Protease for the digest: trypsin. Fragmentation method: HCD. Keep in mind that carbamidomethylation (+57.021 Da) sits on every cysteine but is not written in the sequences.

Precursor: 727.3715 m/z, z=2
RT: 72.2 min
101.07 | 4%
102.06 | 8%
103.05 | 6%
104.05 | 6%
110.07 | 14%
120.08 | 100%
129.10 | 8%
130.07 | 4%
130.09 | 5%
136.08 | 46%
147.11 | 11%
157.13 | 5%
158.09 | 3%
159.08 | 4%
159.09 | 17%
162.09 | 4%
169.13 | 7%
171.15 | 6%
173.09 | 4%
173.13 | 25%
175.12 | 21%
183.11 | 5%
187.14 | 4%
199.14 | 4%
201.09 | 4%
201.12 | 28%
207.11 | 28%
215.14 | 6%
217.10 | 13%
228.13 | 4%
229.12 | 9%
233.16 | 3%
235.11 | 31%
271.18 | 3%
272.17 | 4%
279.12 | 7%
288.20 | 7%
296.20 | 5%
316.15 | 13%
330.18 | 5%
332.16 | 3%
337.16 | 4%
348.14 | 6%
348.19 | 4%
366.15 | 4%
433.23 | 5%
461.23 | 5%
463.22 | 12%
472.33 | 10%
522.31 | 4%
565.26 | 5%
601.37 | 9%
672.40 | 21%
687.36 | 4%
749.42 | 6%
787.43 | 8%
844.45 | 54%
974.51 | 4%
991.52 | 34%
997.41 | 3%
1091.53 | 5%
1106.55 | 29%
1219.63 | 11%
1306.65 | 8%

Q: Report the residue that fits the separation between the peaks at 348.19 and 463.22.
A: The residue matching the gap of 115.03 is aspartate (D), residue mass 115.03.

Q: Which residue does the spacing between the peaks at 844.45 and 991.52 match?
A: Spacing 147.07 -> phenylalanine (F), residue mass 147.07.

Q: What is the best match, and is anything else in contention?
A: FSLDFGDAEAIIR
Conf.: confident

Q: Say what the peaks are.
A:
120.08: imm F
844.45: y8
991.52: y9
235.11: b2
1106.55: y10
201.12: SL internal
207.11: a2
173.13: SL-CO internal
672.40: y6
175.12: y1
217.10: b2-H2O
316.15: SLD internal
463.22: b4
1219.63: y11
472.33: y4
229.12: LD internal
601.37: y5
1306.65: y12
787.43: y7
102.06: imm E
288.20: y2
183.11: SL-H2O internal
330.18: b3-H2O
348.19: b3
201.09: AE internal
173.09: AE-CO internal
271.18: y2-NH3
158.09: y1-NH3

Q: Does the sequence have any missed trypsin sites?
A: No, none.

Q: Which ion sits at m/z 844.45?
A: mz=844.45; ion=y8; description=the last 8 residues (GDAEAIIR), charge 1+